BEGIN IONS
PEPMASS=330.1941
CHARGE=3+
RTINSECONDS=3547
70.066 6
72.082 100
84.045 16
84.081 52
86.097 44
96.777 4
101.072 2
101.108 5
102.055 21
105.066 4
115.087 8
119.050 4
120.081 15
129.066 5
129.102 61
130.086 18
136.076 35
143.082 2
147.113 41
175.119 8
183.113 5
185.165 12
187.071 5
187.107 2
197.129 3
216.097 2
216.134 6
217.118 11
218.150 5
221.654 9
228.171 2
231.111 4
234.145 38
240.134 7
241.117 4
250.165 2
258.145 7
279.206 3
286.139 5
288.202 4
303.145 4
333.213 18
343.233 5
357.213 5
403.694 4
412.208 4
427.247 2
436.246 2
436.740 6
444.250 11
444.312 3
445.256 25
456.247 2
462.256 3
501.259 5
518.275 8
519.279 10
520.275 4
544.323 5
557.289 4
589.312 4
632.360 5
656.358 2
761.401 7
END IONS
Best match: unidentified
Measured neutral mass: 987.560 Da

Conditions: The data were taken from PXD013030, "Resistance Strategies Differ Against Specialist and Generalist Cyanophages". Sample details: organism: Synechococcus; treatment: cyanophage infection. Digest: trypsin. MS instrument: Q Exactive | fragmentation: HCD.